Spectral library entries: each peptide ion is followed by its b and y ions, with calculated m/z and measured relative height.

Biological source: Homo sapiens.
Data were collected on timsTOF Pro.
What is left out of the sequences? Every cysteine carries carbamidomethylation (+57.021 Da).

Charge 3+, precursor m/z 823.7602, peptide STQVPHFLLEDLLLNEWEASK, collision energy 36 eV
  976.47	1000 y8
  634.32	947 b11^2
  1141.10	797 y19^2
  863.39	774 y7
  747.40	669 b13^2
  620.30	617 y5
  1089.56	549 y9
  545.28	511 y9^2
  1077.07	504 y18^2
  925.49	489 b16^2
  1380.72	474 b12
  749.35	444 y6
  1118.57	436 b19^2
  1317.67	361 y11

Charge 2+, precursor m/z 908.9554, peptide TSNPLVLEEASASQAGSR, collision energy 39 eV
  963.45	1000 y10
  763.37	590 y8
  400.18	542 b4
  612.34	493 b6
  1304.64	493 y13
  983.50	451 b9
  518.27	417 y5
  725.42	375 b7
  676.34	361 y7
  1205.58	361 y12
  605.30	333 y6
  1054.54	243 b10
  854.46	208 b8
  834.41	188 y9
  1092.49	139 y11
  513.27	62 b5

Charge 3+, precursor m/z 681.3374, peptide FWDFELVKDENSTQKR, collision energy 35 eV
  723.88	1000 y12^2
  449.18	812 b3
  532.32	688 y4
  947.97	557 y15^2
  553.28	540 y9^2
  1204.63	534 y10
  659.36	466 y11^2
  602.82	460 y10^2
  854.93	381 y14^2
  977.46	375 y8
  797.42	352 y13^2
  1105.56	239 y9
  733.40	233 y6
  838.38	216 b6
  1317.71	125 y11

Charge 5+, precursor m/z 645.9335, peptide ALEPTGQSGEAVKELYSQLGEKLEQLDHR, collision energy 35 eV
  519.79	1000 y8^2
  1224.63	677 y10
  858.44	646 y14^2
  612.82	563 y10^2
  1043.55	532 y17^2
  910.47	513 y7
  669.36	506 y11^2
  776.91	481 y13^2
  1140.55	437 b12
  312.18	361 y2
  979.50	354 y16^2
  797.39	329 y6
  540.29	120 y4
  668.35	63 y5
  1408.21	57 y25^2